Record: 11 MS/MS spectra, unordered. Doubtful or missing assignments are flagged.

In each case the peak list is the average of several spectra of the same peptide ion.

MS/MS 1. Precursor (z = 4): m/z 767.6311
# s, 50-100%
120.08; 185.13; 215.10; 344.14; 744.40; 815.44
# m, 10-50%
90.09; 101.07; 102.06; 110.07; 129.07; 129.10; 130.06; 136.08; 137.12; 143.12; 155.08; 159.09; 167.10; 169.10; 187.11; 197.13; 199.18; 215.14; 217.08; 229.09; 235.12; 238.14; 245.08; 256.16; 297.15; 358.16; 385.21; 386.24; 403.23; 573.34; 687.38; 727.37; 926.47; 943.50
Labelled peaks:
mz,ion
185.13,y1 +R(+10.01)
256.16,y2 +A
403.23,y3 +F
573.34,y5 +GI
687.38,y6 +N
744.40,y7 +G
815.44,y8 +A
943.50,y9 +Q
215.10,b2 +VD
344.14,b3 +E
727.37,y7-NH3
926.47,y9-NH3
187.11,a2
129.07,int AG
217.08,int TD
229.09,int GNG
235.12,int PH
245.08,int DE
358.16,int DEI
101.07,immonium Q
102.06,immonium E
110.07,immonium H
120.08,immonium F
136.08,immonium Y
159.09,immonium W
Likeliest peptide: VDEIATDVDK(+8.01)TPHAWYFQQAGNGIFAR(+10.01)
Chance of being right: 0.90
Species: Escherichia coli

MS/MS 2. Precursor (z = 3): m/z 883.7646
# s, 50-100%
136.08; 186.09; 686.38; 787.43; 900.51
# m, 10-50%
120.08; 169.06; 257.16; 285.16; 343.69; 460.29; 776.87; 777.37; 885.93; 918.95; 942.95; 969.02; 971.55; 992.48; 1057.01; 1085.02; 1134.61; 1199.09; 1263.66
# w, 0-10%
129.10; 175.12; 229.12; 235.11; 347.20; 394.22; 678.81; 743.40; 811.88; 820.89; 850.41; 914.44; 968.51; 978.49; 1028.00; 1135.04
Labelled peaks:
mz,ion
175.12,y1 +R
347.20,y3 +AT
460.29,y4 +I
686.38,y6 +PE
343.69,y6^2
787.43,y7 +T
394.22,y7^2
900.51,y8 +I
971.55,y9 +A
1134.61,y10 +Y
1263.66,y11 +E
186.09,int AGG
229.12,int VE
235.11,int YA
285.16,int AGGV
120.08,immonium F
136.08,immonium Y
Likeliest peptide: NHDTGVSPVF(+47.98)AGGVEYAITPEIATR
Chance of being right: 0.90
Species: Escherichia coli

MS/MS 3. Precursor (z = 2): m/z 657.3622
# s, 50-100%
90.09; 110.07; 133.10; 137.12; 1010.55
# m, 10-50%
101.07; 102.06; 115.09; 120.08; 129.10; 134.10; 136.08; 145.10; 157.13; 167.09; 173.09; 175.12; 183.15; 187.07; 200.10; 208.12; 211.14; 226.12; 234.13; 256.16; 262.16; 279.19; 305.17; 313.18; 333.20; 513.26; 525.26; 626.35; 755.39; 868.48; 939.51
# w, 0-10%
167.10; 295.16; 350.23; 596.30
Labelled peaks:
mz,ion
513.26,y9-H2O^2
101.07,immonium Q
102.06,immonium E
Likeliest peptide: VK(+43.01)AALELAEQR(+43.01)
Chance of being right: 0.45
Next best: (+43.01)-VKAALELAEQR(+43.01) (prob. 0.10)

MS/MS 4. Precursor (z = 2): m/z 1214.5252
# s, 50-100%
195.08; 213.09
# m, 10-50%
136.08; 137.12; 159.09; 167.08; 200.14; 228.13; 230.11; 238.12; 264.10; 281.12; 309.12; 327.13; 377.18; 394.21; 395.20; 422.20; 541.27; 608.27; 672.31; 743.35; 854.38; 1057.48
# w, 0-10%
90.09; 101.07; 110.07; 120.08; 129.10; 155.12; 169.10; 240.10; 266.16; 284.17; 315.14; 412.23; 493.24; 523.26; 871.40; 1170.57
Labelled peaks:
mz,ion
129.10,y1-H2O
101.07,immonium Q
136.08,immonium Y
159.09,immonium W
Likeliest peptide: EM(+57.02)NIADYDAELWQAM(+57.02)EQEK
Chance of being right: 0.20
Next best: EMNIADYDAELWQAM(+57.02)EQE(+57.02)K (prob. 0.05); EMNIADYDAELWQAM(+57.02)E(+57.02)QEK (prob. 0.05); EMNIADYDAE(+57.02)LWQAM(+57.02)EQEK (prob. 0.05)

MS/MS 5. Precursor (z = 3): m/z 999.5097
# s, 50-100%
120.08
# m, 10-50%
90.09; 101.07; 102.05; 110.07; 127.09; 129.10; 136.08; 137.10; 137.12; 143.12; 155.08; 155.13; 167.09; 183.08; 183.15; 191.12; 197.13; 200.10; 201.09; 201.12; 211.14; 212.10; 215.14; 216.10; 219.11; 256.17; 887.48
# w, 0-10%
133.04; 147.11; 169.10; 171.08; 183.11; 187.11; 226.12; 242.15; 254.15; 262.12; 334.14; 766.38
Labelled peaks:
mz,ion
147.11,y1 +K
887.48,y9
200.10,b2 +AQ
766.38,b8
129.10,y1-H2O
187.11,y2-NH3
183.08,b2-NH3
226.12,int AGP
242.15,int ALG
101.07,immonium Q
102.05,immonium E
110.07,immonium H
120.08,immonium F
133.04,immonium C(cam)
Likeliest peptide: AQASTHGIGKFAD(+43.99)VAC(+57.02)AGPLLAAELDALGK
Chance of being right: 0.60

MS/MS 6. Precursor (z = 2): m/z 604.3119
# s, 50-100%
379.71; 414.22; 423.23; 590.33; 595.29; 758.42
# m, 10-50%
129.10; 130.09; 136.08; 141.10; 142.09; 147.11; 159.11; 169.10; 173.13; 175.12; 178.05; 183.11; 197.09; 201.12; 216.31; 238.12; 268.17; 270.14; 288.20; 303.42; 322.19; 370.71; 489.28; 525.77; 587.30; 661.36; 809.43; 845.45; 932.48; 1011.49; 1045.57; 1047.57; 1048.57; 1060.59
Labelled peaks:
mz,ion
175.12,y1 +R
489.28,y4 +LNS
590.33,y5 +T
661.36,y6 +A
758.42,y7 +P
379.71,y7^2
845.45,y8 +S
423.23,y8^2
932.48,y9 +S
370.71,y7-H2O^2
414.22,y8-H2O^2
141.10,int PA-CO
169.10,int PA
270.14,int PAT
Likeliest peptide: (+162.05)-LSSPATLNSR
Chance of being right: 0.99

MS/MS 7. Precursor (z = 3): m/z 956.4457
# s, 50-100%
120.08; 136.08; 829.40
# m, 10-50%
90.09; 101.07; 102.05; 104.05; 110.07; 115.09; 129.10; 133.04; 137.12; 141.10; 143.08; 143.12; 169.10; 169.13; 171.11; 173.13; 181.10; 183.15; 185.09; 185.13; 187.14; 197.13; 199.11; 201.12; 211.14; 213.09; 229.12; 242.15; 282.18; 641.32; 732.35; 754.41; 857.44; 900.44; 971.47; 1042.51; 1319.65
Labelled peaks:
mz,ion
143.08,b2 +AA
129.10,y1-H2O
115.09,a2
102.05,immonium E
104.05,immonium M
120.08,immonium F
133.04,immonium C(cam)
136.08,immonium Y
Likeliest peptide: AAGY(+43.01)ELGKDITLAMDC(+57.02)AASEFYKDGK
Chance of being right: 0.60

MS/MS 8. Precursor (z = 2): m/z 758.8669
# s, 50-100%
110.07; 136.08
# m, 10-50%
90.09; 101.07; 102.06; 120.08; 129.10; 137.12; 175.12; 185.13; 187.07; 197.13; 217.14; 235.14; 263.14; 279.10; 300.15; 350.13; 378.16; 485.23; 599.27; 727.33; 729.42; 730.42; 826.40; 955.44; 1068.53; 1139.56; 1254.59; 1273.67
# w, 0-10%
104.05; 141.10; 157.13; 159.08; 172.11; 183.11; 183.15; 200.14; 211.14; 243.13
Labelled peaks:
mz,ion
185.13,y1 +R(+10.01)
485.23,y4 +GNE
599.27,y5 +N
727.33,y6 +Q
826.40,y7 +V
955.44,y8 +E
1068.53,y9 +L
1139.56,y10 +A
1254.59,y11 +D
263.14,b2 +VY
378.16,b3 +D
235.14,a2
159.08,int DA-CO
187.07,int DA
243.13,int LE
279.10,int YD
300.15,int DAL
350.13,int YDA
101.07,immonium Q
102.06,immonium E
136.08,immonium Y
Likeliest peptide: VYDALEVQNGNER(+10.01)
Chance of being right: 0.99
Species: Escherichia coli

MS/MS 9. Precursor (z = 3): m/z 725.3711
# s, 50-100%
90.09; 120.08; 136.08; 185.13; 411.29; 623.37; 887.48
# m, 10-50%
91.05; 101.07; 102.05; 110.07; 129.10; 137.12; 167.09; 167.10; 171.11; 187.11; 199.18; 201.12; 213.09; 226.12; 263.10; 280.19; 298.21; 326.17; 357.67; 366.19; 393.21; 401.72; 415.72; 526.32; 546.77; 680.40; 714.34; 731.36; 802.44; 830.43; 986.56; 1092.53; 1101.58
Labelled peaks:
mz,ion
101.07,immonium Q
110.07,immonium H
120.08,immonium F
136.08,immonium Y
Likeliest peptide: KTH(+57.02)NQGVFDVYTPD(+57.02)ILR(+57.02)
Chance of being right: 0.25
Next best: KTH(+57.02)NQGVFD(+57.02)VYTPDILR(+57.02) (prob. 0.20); KTHNQGVFD(+57.02)VYTPD(+57.02)ILR(+57.02) (prob. 0.05); K(+57.02)TH(+57.02)NQGVFDVYTPDILR(+57.02) (prob. 0.05)

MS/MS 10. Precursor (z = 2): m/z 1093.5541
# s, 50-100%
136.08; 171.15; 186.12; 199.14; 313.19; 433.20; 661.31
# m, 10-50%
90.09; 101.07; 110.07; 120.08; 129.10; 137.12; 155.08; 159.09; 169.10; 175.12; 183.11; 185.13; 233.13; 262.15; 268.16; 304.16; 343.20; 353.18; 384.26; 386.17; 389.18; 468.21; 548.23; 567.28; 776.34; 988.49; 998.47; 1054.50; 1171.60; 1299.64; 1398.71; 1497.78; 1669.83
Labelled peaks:
mz,ion
175.12,y1 +R
304.16,y2 +E
433.20,y3 +E
548.23,y4 +D
661.31,y5 +I
776.34,y6 +D
988.49,y8 +VL
199.14,b2 +VV
313.19,b3 +N
567.28,b6-NH3
171.15,a2
386.17,int NVGD
Likeliest peptide: VVNVGDVVEVM(+57.02)VLDIDEER
Chance of being right: 0.95
Species: Escherichia coli

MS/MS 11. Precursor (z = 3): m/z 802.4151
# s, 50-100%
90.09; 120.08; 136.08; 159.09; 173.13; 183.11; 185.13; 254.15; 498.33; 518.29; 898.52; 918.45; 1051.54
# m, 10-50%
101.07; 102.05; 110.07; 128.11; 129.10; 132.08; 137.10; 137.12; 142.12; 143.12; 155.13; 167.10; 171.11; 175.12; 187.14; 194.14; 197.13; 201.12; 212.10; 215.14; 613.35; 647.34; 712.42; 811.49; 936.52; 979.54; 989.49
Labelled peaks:
mz,ion
201.12,b2 +VT
183.11,b2-H2O
254.15,b3-H2O
173.13,a2
102.05,immonium E
136.08,immonium Y
Likeliest peptide: VTAVDAK(+57.02)GAT(+57.02)VELADGVEGYLR(+57.02)
Chance of being right: 0.30
Next best: VTAVDAKGAT(+57.02)VELADGVE(+57.02)GYLR(+57.02) (prob. 0.10); VTAVDAKGAT(+57.02)VELAD(+57.02)GVEGYLR(+57.02) (prob. 0.10); VTAVDAKGAT(+57.02)VE(+57.02)LADGVEGYLR(+57.02) (prob. 0.05)

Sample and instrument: The sample was taken from Escherichia coli. Tandem mass spectra were obtained by HCD.